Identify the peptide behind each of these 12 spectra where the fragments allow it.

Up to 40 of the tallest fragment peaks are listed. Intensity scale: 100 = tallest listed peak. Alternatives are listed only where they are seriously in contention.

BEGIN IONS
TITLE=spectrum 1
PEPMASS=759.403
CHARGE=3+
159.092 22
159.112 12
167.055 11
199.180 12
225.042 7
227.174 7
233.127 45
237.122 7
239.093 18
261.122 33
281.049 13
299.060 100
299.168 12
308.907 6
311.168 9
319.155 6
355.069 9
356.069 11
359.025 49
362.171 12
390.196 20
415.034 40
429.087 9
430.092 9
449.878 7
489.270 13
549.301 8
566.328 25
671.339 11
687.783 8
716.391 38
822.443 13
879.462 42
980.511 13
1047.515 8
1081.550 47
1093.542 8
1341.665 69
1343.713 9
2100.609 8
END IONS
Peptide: GAQPVNLAAIPYTTYGGLVAGDK - good
Matched intensity: 41%
Annotation: 319.155: y3, 390.196: y4, 489.270: y5, 716.391: y8, 879.462: y9, 980.511: y10, 1081.550: y11, 1341.665: y13, 671.339: y13++, 822.443: b9, 299.168: internal NLA, 311.168: internal PVN, 362.171: internal PYT, 566.328: internal PVNLAA

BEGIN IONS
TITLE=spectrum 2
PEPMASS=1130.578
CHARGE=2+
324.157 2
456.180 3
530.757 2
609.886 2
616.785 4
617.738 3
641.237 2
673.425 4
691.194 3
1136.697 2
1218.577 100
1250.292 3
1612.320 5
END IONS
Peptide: no peptide assigned

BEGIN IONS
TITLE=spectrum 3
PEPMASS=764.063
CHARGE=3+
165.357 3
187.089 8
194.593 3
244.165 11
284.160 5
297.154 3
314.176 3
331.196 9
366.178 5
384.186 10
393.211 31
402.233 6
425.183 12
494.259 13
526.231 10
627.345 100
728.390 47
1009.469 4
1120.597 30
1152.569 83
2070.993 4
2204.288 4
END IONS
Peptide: none found

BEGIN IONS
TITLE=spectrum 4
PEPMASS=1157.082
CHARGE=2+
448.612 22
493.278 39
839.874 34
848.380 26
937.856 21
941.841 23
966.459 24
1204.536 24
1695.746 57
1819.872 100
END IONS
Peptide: not identified

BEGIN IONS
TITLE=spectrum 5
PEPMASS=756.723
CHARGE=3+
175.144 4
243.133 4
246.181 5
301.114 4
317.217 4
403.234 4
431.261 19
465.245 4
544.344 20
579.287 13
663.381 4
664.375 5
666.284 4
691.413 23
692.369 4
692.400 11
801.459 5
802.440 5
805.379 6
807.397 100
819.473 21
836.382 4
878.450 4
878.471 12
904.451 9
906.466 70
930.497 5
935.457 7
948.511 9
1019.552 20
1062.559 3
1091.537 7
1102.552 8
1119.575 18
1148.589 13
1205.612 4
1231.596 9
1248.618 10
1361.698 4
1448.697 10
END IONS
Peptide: N(deam)GFSILTETRIENEKMSAVK - speculative
Annotation: 246.181: y2, 317.217: y3, 663.381: y6, 906.466: y8, 1148.589: y10, 1102.552: b10-H2O

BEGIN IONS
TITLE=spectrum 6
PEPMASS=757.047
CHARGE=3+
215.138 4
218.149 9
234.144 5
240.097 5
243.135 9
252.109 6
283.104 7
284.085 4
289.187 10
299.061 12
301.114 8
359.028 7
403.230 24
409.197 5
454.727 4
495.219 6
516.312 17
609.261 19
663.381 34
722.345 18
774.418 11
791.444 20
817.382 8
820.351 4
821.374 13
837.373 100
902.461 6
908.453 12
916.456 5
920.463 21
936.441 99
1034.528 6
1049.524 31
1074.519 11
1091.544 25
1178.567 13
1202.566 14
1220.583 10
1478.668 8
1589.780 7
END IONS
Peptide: GILNGSDYGRTTIRNNNEFK - speculative or (cam)-GGSGNPSPVTAYGVYLGM(ox)KAAAK - speculative
Another sequence also explains some of the peaks.
Annotation under the best match: 1034.528: y8, 936.441: y16++

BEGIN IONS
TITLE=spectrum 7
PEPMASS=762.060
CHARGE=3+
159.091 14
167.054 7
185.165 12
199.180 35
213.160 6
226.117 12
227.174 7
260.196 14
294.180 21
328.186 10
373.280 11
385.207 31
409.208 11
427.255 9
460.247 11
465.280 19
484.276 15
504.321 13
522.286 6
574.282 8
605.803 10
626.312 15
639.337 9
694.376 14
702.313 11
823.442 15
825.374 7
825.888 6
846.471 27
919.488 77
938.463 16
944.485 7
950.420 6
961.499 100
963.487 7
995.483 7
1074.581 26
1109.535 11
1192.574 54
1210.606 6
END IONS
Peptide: IITHPNFN(deam)GNTLDNDIMLIK - firm
Matched intensity: 51%
Annotation: 260.196: y2, 373.280: y3, 504.321: y4, 846.471: y7, 961.499: y8, 1074.581: y9, 227.174: b2, 465.280: b4, 823.442: b7, 938.463: b8, 995.483: b9, 1109.535: b10, 1192.574: b11-H2O, 825.374: b15-H2O++, 199.180: a2

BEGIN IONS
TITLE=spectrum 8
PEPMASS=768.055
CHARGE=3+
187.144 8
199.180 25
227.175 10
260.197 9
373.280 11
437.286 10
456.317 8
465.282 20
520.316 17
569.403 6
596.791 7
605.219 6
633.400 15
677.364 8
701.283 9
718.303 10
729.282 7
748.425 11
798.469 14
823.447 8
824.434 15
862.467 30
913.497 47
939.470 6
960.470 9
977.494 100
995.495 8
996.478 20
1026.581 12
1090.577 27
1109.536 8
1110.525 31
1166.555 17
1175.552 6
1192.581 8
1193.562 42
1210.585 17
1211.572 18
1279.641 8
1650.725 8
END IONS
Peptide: TNPITSSWVRNDLNGGESNIK - speculative
Annotation: 260.197: y2, 995.495: y18++

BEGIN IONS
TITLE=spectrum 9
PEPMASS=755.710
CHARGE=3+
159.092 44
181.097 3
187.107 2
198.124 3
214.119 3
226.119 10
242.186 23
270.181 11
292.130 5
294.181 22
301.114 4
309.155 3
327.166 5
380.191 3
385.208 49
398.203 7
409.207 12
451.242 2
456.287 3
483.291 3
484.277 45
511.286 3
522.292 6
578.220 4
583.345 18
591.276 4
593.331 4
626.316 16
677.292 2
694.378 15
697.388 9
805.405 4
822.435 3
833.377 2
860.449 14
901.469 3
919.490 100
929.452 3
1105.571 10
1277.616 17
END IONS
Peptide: (cam)-VLDVVNYQGDWPQTAIDFK - fair
Annotation: 294.181: y2, 409.207: y3, 522.292: y4, 593.331: y5, 694.378: y6, 822.435: y7, 919.490: y8, 1105.571: y9, 1277.616: y11, 270.181: b2, 385.208: b3, 484.277: b4, 583.345: b5, 697.388: b6, 860.449: b7, 805.405: y7-NH3, 901.469: y8-H2O, 451.242: y8-H2O++, 833.377: y14-NH3++, 242.186: a2, 198.124: internal PQ-CO, 214.119: internal VN, 226.119: internal PQ, 292.130: internal YQ, 301.114: internal QGD, 309.155: internal PQT-H2O, 327.166: internal PQT, 398.203: internal PQTA, 511.286: internal PQTAI, 626.316: internal PQTAID, 159.092: imm. W

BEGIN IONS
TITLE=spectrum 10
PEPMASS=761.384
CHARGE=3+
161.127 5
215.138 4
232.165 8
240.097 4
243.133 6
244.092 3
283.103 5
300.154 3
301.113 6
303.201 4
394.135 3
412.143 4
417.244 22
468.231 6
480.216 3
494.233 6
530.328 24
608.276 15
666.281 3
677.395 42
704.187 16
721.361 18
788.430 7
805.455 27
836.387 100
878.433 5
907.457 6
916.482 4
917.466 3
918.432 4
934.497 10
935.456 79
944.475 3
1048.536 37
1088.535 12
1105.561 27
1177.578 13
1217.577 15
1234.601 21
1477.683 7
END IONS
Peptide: unidentified

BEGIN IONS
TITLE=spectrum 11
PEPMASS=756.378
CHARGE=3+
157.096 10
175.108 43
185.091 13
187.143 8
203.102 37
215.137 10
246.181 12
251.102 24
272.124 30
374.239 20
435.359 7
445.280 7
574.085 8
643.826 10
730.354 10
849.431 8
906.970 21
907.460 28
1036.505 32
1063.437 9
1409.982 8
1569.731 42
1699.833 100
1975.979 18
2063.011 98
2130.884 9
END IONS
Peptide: TTSYILQGDHINNESFAGAVK isolated at M+2 - good
Matched intensity: 81%
Annotation: 246.181: y2, 374.239: y4, 445.280: y5, 1036.505: y10, 643.826: y12++, 1699.833: y16, 906.970: y17++, 1975.979: y18, 2063.011: y19, 203.102: b2, 185.091: b2-H2O, 272.124: b3-H2O, 1569.731: b14-NH3, 175.108: a2, 251.102: internal SY

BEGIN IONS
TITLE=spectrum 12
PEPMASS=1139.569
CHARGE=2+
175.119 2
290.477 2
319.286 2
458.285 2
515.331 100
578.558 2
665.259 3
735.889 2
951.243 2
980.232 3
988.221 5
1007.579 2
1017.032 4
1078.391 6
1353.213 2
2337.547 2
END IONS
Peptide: unassigned

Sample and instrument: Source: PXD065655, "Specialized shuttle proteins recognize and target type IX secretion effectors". The sample is from Flavobacterium johnsoniae. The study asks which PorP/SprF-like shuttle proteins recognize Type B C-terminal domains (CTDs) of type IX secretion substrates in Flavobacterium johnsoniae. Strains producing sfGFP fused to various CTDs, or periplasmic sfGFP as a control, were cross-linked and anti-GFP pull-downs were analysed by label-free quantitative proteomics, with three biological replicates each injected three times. Enzymatic digestion was performed using trypsin. The mass spectrometer was Q Exactive Plus. The peak lists were processed by MaxQuant, which moves fragments of known charge to their 1+ m/z.